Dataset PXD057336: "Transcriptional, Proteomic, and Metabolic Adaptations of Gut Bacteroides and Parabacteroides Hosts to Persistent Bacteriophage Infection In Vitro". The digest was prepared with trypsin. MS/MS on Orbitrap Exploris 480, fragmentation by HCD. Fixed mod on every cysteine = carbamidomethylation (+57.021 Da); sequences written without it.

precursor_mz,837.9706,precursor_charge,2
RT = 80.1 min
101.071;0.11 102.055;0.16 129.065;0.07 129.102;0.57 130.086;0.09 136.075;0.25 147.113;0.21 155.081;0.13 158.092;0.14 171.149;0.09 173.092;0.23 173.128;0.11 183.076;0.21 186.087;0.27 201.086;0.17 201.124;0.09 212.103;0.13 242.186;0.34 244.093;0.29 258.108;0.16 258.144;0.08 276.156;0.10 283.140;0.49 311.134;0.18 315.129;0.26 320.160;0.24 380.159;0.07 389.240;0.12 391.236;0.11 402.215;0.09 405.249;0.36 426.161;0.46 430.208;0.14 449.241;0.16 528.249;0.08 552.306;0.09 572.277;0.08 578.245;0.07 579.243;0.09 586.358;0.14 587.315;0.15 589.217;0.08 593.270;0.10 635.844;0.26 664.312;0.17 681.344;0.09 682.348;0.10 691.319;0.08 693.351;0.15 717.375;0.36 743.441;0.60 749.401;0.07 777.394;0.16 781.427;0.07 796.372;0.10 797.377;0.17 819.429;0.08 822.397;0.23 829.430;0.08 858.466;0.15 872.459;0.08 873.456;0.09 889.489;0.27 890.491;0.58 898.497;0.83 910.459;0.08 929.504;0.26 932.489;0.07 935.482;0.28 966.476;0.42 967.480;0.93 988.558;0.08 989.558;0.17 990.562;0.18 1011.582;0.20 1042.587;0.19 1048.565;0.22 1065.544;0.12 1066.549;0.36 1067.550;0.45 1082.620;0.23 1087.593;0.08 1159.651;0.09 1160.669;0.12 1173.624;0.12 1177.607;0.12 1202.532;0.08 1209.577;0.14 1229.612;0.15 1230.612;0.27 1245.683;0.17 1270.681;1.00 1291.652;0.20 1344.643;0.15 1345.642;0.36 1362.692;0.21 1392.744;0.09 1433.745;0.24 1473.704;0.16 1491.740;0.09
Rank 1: IKYPMLADPTGVLTR (prob. 90%)
Molecular formula: C76H127N19O21S | Theoretical neutral mass: 1673.9175 Da | Cleavages seen: 8 of 14 | Residues whose order the peaks leave open: P9-R15
Marked peaks:
mz,ion
136.075,immonium Y
158.092,y1-NH3
242.186,b2
258.144,int. TGV
405.249,b3
528.249,int. PMLAD
587.315,y11++
635.844,y12++
717.375,y13++
743.441,y7
781.427,y14++
858.466,y8
929.504,y9
932.489,b8
1042.587,y10
1173.624,y11
1270.681,y12
1433.745,y13
Likely also present: NAEANELLEFDNGIK (2+), giving y1 147.113, b2 186.087, b3 315.129, y6 693.351, y7 822.397, y8 935.482, y9 1048.565, y10 1177.607, y11 1291.652, y12 1362.692